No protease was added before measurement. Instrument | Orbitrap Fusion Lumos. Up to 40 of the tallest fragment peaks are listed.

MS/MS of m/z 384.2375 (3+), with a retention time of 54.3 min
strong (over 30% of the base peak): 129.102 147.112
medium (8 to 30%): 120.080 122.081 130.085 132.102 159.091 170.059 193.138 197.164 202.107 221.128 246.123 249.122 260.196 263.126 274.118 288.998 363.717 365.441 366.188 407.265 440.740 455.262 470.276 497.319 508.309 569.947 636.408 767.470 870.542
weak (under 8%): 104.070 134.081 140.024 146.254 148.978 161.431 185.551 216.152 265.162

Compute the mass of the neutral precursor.
1149.691 Da [(m/z − 1.00728) × 3].

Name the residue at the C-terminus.
Residue: lysine (K).

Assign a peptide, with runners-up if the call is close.
  KISWKTFLK	firm

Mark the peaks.
120.080,imm(F)
129.102,y1-H2O
130.085,y1-NH3
147.112,y1
159.091,imm(W)
260.196,y2
363.717,b6-H2O++
407.265,y3
455.262,y7++
508.309,y4
636.408,y5

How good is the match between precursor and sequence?
The computed m/z is 384.2376; the error is therefore -0.3 ppm.

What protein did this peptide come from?
THO complex subunit 1 (THOC1, Q96FV9), residues 254 to 262.